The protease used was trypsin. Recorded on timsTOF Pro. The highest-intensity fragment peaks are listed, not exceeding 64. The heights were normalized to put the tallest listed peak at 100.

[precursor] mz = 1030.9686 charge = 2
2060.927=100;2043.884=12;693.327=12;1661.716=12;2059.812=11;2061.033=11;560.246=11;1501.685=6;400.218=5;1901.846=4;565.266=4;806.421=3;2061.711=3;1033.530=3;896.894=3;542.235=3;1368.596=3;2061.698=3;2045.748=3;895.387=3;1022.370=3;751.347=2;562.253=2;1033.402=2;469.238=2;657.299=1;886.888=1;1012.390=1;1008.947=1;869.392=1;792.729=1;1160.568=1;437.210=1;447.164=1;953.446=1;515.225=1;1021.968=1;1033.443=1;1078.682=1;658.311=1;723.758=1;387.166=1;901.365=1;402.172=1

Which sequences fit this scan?
SALQC[+57.0215]PEDEPQIQQDFR
ID confidence: 99%

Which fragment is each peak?
prec+ = 2060.93 | y5+ = 693.33 | y13+ = 1661.72 | b5+ = 560.25 | y12+ = 1501.69 | b4+ = 400.22 | y4+ = 565.27 | y6+ = 806.42 | b5-H2O+ = 542.24 | b12+ = 1368.60 | y14++ = 895.39 | y12++ = 751.35 | b6+ = 657.30 | y14-NH3++ = 886.89 | b9-H2O+ = 1012.39 | y9+ = 1160.57 | y3+ = 437.21 | prec-H2O++ = 1021.97 | b8+ = 901.37

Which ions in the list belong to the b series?
b4, b5, b6, b8 and b12.

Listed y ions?
y3, y4, y5, y6, y9, y12, y13 and y14.

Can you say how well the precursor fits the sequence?
A theoretical m/z of 1030.9707 puts the error at -2.1 ppm.